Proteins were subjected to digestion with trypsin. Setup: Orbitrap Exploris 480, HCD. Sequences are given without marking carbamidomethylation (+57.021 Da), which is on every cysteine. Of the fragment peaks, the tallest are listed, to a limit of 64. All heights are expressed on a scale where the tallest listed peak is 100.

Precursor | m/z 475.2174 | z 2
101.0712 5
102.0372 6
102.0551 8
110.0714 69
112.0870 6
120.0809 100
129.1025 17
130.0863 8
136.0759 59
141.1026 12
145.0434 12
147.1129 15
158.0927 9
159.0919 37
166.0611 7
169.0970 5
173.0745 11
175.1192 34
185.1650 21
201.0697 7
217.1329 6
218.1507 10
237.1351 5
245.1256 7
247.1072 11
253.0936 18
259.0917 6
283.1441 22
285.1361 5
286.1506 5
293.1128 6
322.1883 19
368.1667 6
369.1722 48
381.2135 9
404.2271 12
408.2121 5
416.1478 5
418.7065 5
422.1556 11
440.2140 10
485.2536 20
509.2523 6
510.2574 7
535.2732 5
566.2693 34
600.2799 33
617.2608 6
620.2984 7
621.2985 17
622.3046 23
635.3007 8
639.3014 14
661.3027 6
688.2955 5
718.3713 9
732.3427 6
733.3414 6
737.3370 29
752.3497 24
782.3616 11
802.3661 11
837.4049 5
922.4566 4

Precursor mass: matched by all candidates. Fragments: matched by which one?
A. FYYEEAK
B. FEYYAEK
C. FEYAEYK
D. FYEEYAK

Option D, FYEEYAK. Ion matches (b and y): 4 for A, 3 for B, 3 for C and 6 for D.

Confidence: confident
Matched peaks:
ion	m/z
E immonium	102.0551
F immonium	120.0809
y1-H2O	129.1025
y1-NH3	130.0863
Y immonium	136.0759
y1	147.1129
y2	218.1507
a2	283.1441
y3	381.2135
int(YEE)	422.1556
y4	510.2574
y5	639.3014
y6	802.3661